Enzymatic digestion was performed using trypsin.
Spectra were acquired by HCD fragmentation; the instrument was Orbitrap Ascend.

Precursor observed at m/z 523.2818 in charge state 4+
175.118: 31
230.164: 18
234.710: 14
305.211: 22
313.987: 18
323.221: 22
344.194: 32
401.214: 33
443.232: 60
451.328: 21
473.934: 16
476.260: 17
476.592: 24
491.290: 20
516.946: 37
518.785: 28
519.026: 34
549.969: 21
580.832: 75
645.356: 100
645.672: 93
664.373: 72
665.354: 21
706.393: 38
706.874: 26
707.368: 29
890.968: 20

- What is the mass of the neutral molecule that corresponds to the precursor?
  2089.098 Da [(m/z − 1.00728) × 4].

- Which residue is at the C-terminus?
  R = arginine.

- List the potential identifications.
  (+304.21)-MLDHEGK(+304.21)EVPGNR (confidence 99%)

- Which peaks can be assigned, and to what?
  175.12	y1
305.21	tag ion
401.21	b4^2+
443.23	y4
473.93	b7^3+
476.26	y10^3+
476.59	y10^3+ isotope
516.95	b8^3+
518.79	precursor-H2O^4+
519.03	precursor-NH3^4+
549.97	b9^3+
580.83	y8^2+
645.36	y9^2+

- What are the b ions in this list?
  b4, b7, b8 and b9.

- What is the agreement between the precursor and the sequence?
  The calculated value is m/z 523.2882, and the resulting error is -12.2 ppm.

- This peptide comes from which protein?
  Pre-mRNA-splicing factor ISY1 homolog (ISY1, Q9ULR0, Homo sapiens), residues 106 to 118 (not unique: other genes encoding it, 1).

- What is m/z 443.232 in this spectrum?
  That peak, m/z 443.232, is y4: the last 4 residues (PGNR), charge 1+.